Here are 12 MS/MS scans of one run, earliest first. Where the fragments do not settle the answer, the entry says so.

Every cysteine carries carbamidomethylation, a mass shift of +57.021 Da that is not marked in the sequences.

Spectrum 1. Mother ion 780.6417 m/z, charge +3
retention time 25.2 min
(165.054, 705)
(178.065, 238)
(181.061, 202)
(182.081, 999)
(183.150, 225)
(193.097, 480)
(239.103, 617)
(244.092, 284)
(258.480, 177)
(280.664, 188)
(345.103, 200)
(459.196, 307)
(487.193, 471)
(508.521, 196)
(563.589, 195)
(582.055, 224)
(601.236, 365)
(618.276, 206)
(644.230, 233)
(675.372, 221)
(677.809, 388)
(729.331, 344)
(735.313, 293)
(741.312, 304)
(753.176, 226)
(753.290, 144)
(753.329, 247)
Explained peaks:
- y1, 182.081
- y2, 239.103
- b4, 487.193
- b5, 601.236
- b6, 729.331
- b12++, 677.809
- b13++, 735.313
- a4, 459.196
- int(DQ), 244.092
- int(DDN), 345.103
Top candidate: DAYHNKPIGDQDDNDCQDGY, probability 0.90
Monoisotopic mass: 2338.9033 Da
Residues whose order the peaks leave open: D1-H4, P7-D12, N14-D18

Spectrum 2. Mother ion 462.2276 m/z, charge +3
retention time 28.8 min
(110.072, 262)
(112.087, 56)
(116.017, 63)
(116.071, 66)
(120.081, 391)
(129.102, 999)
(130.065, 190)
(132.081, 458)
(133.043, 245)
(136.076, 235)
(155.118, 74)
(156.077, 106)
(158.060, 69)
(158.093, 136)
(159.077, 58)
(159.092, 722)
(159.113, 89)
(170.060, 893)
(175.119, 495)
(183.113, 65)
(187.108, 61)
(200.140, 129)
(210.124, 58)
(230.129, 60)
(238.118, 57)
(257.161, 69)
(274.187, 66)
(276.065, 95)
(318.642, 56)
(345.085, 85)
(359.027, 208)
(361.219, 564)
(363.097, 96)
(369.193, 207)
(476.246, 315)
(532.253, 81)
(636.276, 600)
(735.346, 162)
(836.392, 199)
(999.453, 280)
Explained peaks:
- y1, 175.119
- y2, 274.187
- y3, 361.219
- y4, 476.246
- y5, 636.276
- y5++, 318.642
- y6, 735.346
- y7, 836.392
- y8, 999.453
- y1-NH3, 158.093
- y2-NH3, 257.161
- b3-NH3, 369.193
- b4-NH3, 532.253
- a2, 230.129
- int(SV-CO), 159.113
- int(SV), 187.108
- int(AK), 200.140
- int(CD), 276.065
- int(CDS-H2O), 345.085
- int(CDS), 363.097
- Imm-R-NH3, 112.087
- Imm-C(cam), 133.043
- Imm-Y, 136.076
- Imm-W, 159.092
Top candidate: WAKYTVCDSVR, probability 0.99
Monoisotopic mass: 1383.6605 Da
Residues whose order the peaks leave open: W1-K3

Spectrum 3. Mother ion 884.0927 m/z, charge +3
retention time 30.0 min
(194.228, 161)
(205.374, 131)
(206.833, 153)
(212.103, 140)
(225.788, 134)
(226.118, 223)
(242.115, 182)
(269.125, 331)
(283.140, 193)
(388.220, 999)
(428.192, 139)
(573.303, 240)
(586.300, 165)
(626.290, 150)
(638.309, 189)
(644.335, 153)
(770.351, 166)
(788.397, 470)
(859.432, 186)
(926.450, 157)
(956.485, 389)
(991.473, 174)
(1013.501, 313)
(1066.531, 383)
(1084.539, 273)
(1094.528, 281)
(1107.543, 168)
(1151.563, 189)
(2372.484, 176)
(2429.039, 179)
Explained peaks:
- y4, 388.220
- y6, 573.303
- y7, 644.335
- y9, 788.397
- y10, 859.432
- y11, 956.485
- y12, 1013.501
- y13, 1084.539
- b3, 242.115
- b8, 770.351
- b10, 926.450
- b12, 1094.528
- b13, 1151.563
- y13-H2O, 1066.531
- int(PN), 212.103
- int(GPA), 226.118
- int(GPN), 269.125
- int(GPAG), 283.140
- int(PGERGE), 626.290
Top candidate: GSPGERGEVGPAGPNGFAGPAGSAGQP[+15.9949]GAK, probability 0.40

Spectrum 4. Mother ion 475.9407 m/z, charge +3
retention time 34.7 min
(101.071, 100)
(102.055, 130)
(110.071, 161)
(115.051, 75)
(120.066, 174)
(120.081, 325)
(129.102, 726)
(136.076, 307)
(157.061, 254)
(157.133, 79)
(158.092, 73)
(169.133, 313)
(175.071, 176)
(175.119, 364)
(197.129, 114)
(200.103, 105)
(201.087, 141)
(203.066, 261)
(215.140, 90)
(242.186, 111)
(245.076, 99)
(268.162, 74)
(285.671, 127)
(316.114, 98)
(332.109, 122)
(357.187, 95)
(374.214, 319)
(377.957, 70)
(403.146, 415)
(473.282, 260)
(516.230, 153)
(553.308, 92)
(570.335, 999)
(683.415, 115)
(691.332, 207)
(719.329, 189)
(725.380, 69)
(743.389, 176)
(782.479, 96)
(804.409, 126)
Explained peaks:
- y1, 175.119
- y3, 374.214
- y4, 473.282
- y5, 570.335
- y5++, 285.671
- y6, 683.415
- b2, 203.066
- b3, 332.109
- b4, 403.146
- b5, 516.230
- b7, 743.389
- y1-NH3, 158.092
- y3-NH3, 357.187
- y5-NH3, 553.308
- b7-H2O, 725.380
- a2, 175.071
- int(PV-CO), 169.133
- int(PV), 197.129
- int(AQ), 200.103
- int(EA), 201.087
- int(IK), 242.186
- int(DE), 245.076
- int(DEA), 316.114
- Imm-Q, 101.071
- Imm-E, 102.055
Top candidate: SDEAIKVIPVAQR, probability 0.99
Monoisotopic mass: 1424.7987 Da
Residues whose order the peaks leave open: S1-D2, K6-V7, A11-Q12

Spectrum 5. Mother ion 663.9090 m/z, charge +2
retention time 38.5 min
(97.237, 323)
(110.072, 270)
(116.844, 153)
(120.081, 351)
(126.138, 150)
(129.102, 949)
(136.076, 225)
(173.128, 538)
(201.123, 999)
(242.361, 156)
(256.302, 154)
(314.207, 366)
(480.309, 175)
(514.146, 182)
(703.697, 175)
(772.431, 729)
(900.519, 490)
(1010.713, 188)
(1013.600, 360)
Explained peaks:
- y7, 772.431
- y8, 900.519
- y9, 1013.600
- b2, 201.123
- b3, 314.207
- a2, 173.128
Top candidate: SLLLKNSPLVSR, probability 0.90
Monoisotopic mass: 1325.8031 Da
Residues whose order the peaks leave open: S1-L2, N6-R12

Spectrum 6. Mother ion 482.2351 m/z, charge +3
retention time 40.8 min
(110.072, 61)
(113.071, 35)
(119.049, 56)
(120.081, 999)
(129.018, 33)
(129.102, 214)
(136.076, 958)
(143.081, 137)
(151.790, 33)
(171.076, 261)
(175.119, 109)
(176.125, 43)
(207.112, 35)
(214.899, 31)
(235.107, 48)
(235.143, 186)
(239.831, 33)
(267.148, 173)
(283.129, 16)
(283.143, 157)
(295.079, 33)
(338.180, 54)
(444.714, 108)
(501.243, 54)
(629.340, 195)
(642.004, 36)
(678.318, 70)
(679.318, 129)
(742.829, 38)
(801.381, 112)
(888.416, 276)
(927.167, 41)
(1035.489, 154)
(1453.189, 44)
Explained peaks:
- y1, 175.119
- y2, 338.180
- y3, 501.243
- y4, 629.340
- y6, 801.381
- y7, 888.416
- y7++, 444.714
- y8, 1035.489
- a2, 235.143
- int(FS-CO), 207.112
- int(FS), 235.107
- Imm-F, 120.081
- Imm-Y, 136.076
Top candidate: VYFFSGDKYYR, probability 0.99
Monoisotopic mass: 1443.6823 Da
Residues whose order the peaks leave open: V1-F3, G6-D7

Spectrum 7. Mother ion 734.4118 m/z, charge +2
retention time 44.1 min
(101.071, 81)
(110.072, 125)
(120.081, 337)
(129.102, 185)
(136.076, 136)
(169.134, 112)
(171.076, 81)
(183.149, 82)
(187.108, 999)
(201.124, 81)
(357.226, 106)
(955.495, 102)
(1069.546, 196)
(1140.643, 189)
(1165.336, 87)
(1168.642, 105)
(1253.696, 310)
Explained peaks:
- y2, 187.108
- b2, 201.124
- b3, 357.226
- b10, 1069.546
- b11, 1168.642
- a11, 1140.643
Top candidate: LSRPATITDNVIPA, probability 0.85
Monoisotopic mass: 1466.8093 Da
Residues whose order the peaks leave open: L1-S2, P4-N10, P13-A14

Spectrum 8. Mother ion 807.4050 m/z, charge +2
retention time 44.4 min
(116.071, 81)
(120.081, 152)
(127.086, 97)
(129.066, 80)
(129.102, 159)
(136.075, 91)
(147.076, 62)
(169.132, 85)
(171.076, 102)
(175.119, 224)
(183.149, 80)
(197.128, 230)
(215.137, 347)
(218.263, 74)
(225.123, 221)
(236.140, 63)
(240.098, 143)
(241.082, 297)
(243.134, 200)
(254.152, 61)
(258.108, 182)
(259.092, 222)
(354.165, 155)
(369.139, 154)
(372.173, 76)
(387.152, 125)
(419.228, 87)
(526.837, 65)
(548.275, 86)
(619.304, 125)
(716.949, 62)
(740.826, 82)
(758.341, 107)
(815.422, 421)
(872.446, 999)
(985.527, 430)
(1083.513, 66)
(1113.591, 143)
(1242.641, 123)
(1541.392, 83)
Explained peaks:
- y1, 175.119
- y3, 419.228
- y4, 548.275
- y5, 619.304
- y7, 815.422
- y8, 872.446
- y9, 985.527
- y10, 1113.591
- y11, 1242.641
- b2, 243.134
- b3, 372.173
- b2-H2O, 225.123
- b3-H2O, 354.165
- a2, 215.137
- int(PV-CO), 169.132
- int(PV), 197.128
- int(EQ-H2O), 240.098
- int(EE-H2O), 241.082
- int(GPV), 254.152
- int(EQ), 258.108
- int(EE), 259.092
- int(EEQ-H2O), 369.139
- int(EEQ), 387.152
Top candidate: ELEEQLGPVAEE[+14.0157]TR, probability 0.80; alternatively ELEEQLGPVAE[+14.0157]ETR, probability 0.05
Positional isomers that this scan does not fully resolve.

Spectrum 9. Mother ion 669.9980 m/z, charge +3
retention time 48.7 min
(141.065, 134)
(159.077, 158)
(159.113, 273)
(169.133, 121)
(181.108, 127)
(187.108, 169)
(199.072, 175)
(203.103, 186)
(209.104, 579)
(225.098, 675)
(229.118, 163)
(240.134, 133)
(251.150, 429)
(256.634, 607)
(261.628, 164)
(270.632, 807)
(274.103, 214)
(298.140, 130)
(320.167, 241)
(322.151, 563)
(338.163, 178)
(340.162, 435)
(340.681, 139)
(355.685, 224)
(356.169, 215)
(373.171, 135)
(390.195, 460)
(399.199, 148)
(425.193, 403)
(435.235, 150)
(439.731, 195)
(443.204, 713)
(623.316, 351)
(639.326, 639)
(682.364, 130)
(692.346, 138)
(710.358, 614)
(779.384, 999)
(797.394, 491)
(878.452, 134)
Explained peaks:
- y2, 203.103
- y3, 340.162
- b2, 209.104
- b3, 356.169
- b4, 443.204
- b5++, 270.632
- b6, 639.326
- b6++, 320.167
- b7, 710.358
- b7++, 355.685
- b8, 797.394
- b8++, 399.199
- y3-H2O, 322.151
- y4-H2O, 435.235
- b3-H2O, 338.163
- b4-H2O, 425.193
- b5-H2O++, 261.628
- b7-H2O, 692.346
- b8-H2O, 779.384
- b8-H2O++, 390.195
- b9-H2O, 878.452
- b9-H2O++, 439.731
- a2, 181.108
- a7, 682.364
- int(AS-H2O), 141.065
- int(AS), 159.077
- int(SV-CO), 159.113
- int(SV), 187.108
- int(HS), 225.098
- int(VE), 229.118
- int(LH), 251.150
- int(SGE), 274.103
- int(SGEV), 373.171
Top candidate: HAFSPVASVESASGEVLHSP, probability 0.90
Monoisotopic mass: 2006.9698 Da
Residues whose order the peaks leave open: H1-A2, V9-L17, S19-P20

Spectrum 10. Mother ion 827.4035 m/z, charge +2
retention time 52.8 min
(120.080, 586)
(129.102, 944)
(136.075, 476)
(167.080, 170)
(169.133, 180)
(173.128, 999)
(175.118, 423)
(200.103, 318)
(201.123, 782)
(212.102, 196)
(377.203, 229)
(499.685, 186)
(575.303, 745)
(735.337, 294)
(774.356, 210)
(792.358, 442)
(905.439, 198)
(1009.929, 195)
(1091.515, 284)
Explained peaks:
- y3, 377.203
- y5, 575.303
- y6, 735.337
- y7, 792.358
- y8, 905.439
- y9, 1091.515
- b2, 201.123
- y1-H2O, 129.102
- a2, 173.128
- int(AQ), 200.103
- Imm-Y, 136.075
Top candidate: SIAQYWLGCPTSE[+14.0157]K, probability 0.85
Monoisotopic mass: 1652.7868 Da
Residues whose order the peaks leave open: S1-I2, A3-Y5, P10-T11, S12-K14

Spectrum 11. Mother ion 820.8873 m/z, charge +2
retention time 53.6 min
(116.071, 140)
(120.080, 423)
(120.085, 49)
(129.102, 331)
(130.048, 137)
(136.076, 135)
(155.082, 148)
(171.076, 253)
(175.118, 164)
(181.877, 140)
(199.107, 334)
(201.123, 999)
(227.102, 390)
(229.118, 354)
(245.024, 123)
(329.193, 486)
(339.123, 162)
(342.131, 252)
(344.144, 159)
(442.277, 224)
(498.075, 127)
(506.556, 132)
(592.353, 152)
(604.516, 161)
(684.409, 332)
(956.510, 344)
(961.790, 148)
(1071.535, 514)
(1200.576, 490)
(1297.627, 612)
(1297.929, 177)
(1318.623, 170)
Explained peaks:
- y1, 175.118
- y3, 329.193
- y4, 442.277
- y6, 684.409
- y8, 956.510
- y9, 1071.535
- y10, 1200.576
- y11, 1297.627
- b2, 229.118
- b3, 344.144
- a2, 201.123
- int(GP), 155.082
- int(PE-CO), 199.107
- int(PE), 227.102
- int(DPE), 342.131
Top candidate: DIDPEDE[+14.0157]ELELGPR, probability 0.45; alternatively DIDPEDEE[+14.0157]LELGPR, probability 0.45
Positional isomers that this scan does not fully resolve.

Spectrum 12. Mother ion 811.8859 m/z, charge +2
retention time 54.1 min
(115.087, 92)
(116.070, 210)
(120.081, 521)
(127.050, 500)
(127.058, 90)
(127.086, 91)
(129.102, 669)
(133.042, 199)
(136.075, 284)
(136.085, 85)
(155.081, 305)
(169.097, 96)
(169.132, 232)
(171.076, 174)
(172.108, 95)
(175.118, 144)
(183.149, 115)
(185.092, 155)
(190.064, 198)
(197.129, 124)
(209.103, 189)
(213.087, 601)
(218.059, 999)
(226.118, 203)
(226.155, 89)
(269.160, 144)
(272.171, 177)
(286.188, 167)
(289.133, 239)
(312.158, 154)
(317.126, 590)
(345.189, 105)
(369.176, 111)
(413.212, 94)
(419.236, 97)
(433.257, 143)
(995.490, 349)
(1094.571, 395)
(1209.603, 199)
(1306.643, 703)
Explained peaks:
- y1, 175.118
- y2, 272.171
- y3, 419.236
- y8, 995.490
- y9, 1094.571
- y10, 1209.603
- y11, 1306.643
- b2, 218.059
- b3, 317.126
- a1, 133.042
- a2, 190.064
- a3, 289.133
- int(VP-CO), 169.132
- int(PD-CO), 185.092
- int(VP), 197.129
- int(PD), 213.087
- int(GVPD), 369.176
- Imm-F, 120.081
- Imm-Y, 136.075
Top candidate: CGVPDVGE[+14.0157]YNVFPR, probability 0.50; alternatively CGVPDVGEYNVFPR[+14.0157], probability 0.15
Positional isomers that this scan does not fully resolve.

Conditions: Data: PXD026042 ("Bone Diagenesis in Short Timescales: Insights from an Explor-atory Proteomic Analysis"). Sample: Rattus rattus. Experimental condition: material: limb bone; extract: acid-insoluble guanidine hydrochloride extract. For digestion, trypsin was used. Measured on Q Exactive HF.